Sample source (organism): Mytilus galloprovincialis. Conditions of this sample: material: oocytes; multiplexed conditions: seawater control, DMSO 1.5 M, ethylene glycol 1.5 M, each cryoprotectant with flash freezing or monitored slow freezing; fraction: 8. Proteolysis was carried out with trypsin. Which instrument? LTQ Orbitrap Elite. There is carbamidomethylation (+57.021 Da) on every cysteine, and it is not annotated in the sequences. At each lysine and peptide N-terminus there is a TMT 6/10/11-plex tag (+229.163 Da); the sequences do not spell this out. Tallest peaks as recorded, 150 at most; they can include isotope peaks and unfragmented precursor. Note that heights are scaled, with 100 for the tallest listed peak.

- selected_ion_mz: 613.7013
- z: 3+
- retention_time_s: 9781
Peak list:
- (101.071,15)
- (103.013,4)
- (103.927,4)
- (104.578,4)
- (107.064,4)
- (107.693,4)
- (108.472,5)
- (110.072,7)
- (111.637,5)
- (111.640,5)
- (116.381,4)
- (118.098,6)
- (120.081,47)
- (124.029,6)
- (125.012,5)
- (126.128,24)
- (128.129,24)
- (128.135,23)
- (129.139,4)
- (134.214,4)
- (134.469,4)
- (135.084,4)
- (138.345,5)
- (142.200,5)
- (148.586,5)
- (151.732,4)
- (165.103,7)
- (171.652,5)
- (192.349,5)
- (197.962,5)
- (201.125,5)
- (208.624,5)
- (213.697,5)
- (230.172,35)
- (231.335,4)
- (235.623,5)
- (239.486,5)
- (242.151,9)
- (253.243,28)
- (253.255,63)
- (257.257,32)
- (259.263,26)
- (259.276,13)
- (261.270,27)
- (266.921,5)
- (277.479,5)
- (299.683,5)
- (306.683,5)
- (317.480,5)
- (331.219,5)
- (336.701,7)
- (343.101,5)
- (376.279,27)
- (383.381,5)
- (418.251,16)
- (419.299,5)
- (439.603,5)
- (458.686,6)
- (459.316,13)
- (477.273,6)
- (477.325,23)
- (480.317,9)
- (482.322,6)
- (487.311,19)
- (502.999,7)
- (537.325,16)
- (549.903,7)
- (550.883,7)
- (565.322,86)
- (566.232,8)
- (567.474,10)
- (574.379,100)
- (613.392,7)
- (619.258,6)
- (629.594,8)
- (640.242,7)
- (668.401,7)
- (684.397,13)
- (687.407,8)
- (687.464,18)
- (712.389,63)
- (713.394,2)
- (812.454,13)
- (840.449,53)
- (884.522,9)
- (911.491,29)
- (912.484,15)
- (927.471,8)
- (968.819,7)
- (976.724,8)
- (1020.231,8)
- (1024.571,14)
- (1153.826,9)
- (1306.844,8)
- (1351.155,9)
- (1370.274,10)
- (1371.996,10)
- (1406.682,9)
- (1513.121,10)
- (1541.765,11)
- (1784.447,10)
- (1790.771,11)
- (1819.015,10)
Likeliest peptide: TSFFQALQIPTK
Probability: 0.99
Mods: only the fixed ones
Chemical formula: C81[13C]8H141N17[15N]2O22
Mass error: +6.1 ppm
Explained intensity: 50%
Bonds covered: 11 of 11
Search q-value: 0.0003
Precursor neutral mass: 1838.082 Da
Stretches of unproven order: none
Peak assignments:
101.071 → Q immonium
120.081 → F immonium
126.128 → tag reporter
128.129 → tag reporter
128.135 → tag reporter
129.139 → tag reporter
230.172 → intact tag
242.151 → internal LQ
331.219 → b1
376.279 → y1
418.251 → b2
459.316 → y2-H2O
477.325 → y2
537.325 → a3
565.322 → b3
574.379 → y3
684.397 → a4
687.464 → y4
712.389 → b4
713.394 → b4 M+1
812.454 → a5
840.449 → b5
911.491 → b6
1024.571 → b7